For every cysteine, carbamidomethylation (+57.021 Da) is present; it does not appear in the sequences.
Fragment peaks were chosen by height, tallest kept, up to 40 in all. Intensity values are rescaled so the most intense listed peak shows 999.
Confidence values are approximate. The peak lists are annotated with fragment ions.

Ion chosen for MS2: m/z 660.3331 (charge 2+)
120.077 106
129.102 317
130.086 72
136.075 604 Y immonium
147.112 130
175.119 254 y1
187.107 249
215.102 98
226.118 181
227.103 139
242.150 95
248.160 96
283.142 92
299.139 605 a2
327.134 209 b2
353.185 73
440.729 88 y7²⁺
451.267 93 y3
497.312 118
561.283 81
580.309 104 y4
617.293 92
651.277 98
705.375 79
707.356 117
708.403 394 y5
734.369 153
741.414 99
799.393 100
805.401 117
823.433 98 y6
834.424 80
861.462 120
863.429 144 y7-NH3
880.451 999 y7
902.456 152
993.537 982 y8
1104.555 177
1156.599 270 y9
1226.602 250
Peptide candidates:
- YYIGDKELYR (prob. 99%)
Protein: Immunoglobulin V-set domain-containing protein (g.2510, A0A1B6GV35)
Location: 65-74
Observed mass: 1318.652 Da

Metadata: Sample conditions: organism: Cuerna striata; material: spermatostyles (pooled from several males); extract: SDS-PAGE gel slice, in-gel tryptic digest; fraction: gel slice 3. Protein digestion was performed with trypsin. Spectra from Orbitrap Fusion Lumos.